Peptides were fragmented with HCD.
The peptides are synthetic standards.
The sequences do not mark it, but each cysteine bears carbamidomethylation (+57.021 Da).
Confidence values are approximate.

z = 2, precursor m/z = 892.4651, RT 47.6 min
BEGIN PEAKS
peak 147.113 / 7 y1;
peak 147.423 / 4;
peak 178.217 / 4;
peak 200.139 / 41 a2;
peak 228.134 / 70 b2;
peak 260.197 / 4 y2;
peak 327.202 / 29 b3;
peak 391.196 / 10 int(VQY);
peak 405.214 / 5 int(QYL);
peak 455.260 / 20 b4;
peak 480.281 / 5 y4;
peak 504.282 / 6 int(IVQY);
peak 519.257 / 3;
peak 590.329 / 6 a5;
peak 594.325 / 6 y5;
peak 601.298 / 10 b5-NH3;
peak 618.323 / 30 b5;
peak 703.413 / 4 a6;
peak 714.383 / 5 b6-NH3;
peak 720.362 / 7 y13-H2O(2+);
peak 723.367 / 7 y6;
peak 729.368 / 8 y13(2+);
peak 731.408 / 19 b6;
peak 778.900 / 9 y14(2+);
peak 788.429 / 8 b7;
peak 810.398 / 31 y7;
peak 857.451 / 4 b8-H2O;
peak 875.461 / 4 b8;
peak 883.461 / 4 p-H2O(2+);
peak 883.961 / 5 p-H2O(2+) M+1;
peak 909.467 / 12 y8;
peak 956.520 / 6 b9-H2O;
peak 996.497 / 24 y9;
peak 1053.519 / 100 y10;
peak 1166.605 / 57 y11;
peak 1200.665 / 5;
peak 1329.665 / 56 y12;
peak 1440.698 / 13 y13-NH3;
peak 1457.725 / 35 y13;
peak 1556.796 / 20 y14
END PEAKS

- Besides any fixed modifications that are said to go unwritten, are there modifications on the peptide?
  None.

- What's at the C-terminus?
  K, that is, lysine.

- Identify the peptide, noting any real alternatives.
  NIVQYLGSVSENGYIK
Confidence in the match: 99%